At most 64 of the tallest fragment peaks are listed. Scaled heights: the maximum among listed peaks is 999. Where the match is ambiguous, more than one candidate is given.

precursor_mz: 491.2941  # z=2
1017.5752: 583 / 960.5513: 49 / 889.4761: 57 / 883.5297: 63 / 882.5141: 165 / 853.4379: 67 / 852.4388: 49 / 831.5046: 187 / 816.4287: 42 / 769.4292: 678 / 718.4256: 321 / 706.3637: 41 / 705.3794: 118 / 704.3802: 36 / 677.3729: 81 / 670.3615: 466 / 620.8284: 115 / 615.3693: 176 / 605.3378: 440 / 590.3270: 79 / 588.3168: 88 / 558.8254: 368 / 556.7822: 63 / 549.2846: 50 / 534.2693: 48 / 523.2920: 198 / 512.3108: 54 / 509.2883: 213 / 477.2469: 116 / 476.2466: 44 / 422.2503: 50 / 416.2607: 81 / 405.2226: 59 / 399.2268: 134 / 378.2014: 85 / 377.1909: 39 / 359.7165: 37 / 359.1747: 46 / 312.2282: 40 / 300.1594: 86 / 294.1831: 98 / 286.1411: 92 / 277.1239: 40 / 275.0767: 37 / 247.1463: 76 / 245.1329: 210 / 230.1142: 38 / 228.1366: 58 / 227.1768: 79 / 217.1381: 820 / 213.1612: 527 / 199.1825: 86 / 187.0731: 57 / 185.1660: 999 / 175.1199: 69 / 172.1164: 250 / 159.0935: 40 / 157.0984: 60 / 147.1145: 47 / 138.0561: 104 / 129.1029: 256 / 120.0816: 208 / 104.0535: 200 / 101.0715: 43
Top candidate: VLVFTQFK
Confidence: 99%
Theoretical neutral mass: 980.5695 Da | Precursor error: +4.2 ppm | Organism: Acididesulfobacillus acetoxydans | Observed mass: 980.574 Da
Peak assignments: 101.07: imm(Q), 120.08: imm(F), 129.10: y1-H2O, 147.11: y1, 185.17: a2, 213.16: b2, 294.18: y2, 312.23: b3, 523.29: y4, 670.36: y5, 769.43: y6, 882.51: y7
Probable co-eluting peptide: MIIVGELINSTRK, charge 3, m/z 491.96; its peaks: 245.13: b2, 605.34: y5, 718.43: y6, 831.50: y7, 960.55: y8, 1017.58: y9

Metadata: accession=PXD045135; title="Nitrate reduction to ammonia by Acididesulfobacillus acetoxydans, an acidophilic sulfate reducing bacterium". Taxon: Acididesulfobacillus acetoxydans. Experimental condition: strain: DSM 29876; material: cells; medium: anoxic basal medium with glycerol and yeast extract; time: mid-exponential phase; treatment: nitrate as electron acceptor (20 mM nitrate). Digest: trypsin. Spectra were acquired by HCD fragmentation; the instrument was Orbitrap Exploris 480.